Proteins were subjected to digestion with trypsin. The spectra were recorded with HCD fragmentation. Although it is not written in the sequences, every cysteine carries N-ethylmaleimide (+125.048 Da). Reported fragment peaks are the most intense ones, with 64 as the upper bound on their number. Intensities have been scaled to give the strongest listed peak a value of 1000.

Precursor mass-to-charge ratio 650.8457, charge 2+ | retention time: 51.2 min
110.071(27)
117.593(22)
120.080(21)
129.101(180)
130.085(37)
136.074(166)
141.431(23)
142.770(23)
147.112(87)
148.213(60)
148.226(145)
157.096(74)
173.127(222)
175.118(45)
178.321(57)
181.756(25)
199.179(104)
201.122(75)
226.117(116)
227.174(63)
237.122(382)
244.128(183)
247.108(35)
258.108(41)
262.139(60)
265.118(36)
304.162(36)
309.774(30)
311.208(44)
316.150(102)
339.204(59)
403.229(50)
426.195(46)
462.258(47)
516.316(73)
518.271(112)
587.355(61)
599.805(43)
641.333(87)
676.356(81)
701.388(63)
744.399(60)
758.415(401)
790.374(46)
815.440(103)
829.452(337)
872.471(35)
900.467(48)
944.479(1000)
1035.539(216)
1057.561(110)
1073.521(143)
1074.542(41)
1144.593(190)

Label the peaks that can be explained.
175.12: y1
304.16: y2
403.23: y3
516.32: y4
587.36: y5
701.39: y6
758.42: y7
829.45: y8
944.48: y9
1057.56: y10
1144.59: y11
157.10: b2
244.13: b3
226.12: b3-18
339.20: b4-18
129.10: a2
173.13: internal-SI-28
201.12: internal-SI
316.15: internal-SID

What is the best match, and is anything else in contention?
GVSIDAGNALVER
Confidence in the match: near certain
Runners-up: -

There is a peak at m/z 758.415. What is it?
m/z 758.415, ion y7, the last 7 residues (GNALVER), charge 1+.

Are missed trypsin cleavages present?
Count: 0.

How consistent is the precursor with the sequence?
The expected m/z is 650.8464, making the error -1.1 ppm.